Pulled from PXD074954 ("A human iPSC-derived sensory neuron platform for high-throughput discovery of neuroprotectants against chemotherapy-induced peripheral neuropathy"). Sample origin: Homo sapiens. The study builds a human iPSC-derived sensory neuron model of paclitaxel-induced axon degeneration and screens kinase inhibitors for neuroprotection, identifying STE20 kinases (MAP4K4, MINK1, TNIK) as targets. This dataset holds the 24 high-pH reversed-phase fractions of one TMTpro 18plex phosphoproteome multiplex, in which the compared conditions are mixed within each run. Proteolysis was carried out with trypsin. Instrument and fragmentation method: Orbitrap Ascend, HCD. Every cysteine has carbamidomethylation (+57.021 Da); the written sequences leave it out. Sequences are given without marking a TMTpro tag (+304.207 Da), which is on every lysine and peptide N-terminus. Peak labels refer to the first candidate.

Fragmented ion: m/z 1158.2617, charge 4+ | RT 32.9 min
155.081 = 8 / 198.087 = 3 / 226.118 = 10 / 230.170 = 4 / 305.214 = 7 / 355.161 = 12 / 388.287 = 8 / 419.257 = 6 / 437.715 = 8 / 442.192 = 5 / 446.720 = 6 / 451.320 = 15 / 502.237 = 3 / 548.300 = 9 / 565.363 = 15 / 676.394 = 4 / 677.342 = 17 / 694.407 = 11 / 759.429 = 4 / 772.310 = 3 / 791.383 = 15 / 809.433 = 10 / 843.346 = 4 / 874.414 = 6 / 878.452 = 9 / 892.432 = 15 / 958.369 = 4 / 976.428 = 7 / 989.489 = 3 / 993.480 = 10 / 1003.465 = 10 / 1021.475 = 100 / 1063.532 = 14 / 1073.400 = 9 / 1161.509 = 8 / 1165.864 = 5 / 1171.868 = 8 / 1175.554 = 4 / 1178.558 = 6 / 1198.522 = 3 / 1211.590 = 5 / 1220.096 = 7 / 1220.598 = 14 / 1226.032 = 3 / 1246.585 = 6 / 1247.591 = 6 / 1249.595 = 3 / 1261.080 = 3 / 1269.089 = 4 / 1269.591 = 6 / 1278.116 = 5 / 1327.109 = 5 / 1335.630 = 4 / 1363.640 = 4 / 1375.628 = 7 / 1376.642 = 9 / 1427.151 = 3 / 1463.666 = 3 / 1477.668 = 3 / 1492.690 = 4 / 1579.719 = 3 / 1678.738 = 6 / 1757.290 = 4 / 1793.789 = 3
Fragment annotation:
ion	m/z
y1	451.320
y2	565.363
y3	694.407
y4	809.433
y5	976.428
y7	1161.509
y17++	1269.089
b1	419.257
b2	548.300
b3	677.342
b4	791.383
b5	892.432
b6	1021.475
b8	1175.554
b9	1246.585
b10	1375.628
b13	1678.738
y3-H2O	676.394
y5-H3PO4	878.452
y7-H3PO4	1063.532
y8-H3PO4	1178.558
y9-H3PO4	1249.595
y10-H3PO4	1363.640
y11-H3PO4	1492.690
y12-H3PO4	1579.719
y17-H3PO4++	1220.096
b5-H2O	874.414
b6-H2O	1003.465
a6	993.480
int PG	155.081
int PGA	226.118
int EPGA	355.161
int NTEP	442.192
int DPNK	759.429
tag ion	305.214
y17-H3PO4++ isotope	1220.598
b9 isotope	1247.591
y17++ isotope	1269.591
b10 isotope	1376.642
Top candidate: NEENTEPGAESSENADDPNKDTSENADGQS[Phospho]DENK
Posterior probability: 0.99
Precursor mass error: -0.6 ppm
Share of listed intensity explained: 79%
Protein's organism: Homo sapiens